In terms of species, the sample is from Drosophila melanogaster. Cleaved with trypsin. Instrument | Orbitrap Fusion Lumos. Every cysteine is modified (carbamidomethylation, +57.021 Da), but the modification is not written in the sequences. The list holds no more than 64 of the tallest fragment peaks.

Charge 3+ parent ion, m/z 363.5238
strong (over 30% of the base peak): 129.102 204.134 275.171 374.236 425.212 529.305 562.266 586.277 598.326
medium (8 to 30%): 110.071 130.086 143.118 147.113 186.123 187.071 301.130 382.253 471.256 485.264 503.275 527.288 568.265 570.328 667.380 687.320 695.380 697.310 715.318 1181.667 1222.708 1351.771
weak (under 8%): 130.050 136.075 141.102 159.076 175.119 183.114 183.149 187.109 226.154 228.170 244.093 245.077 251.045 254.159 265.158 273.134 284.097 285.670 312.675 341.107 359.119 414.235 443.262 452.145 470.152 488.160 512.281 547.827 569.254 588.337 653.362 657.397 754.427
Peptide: KVGEGDEVAGK
Match probability: 0.99
Modified residues: none
Precursor mass error: -1.3 ppm
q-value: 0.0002
Fragment matches:
129.102: y1-H2O
130.086: y1-NH3
147.113: y1
186.123: y2-H2O
187.109: y2-NH3
204.134: y2
228.170: b2
244.093: GEG internal
275.171: y3
359.119: GEGD internal
374.236: y4
414.235: b4
443.262: a5
471.256: b5
569.254: b6-NH3
586.277: b6
697.310: b7-H2O
715.318: b7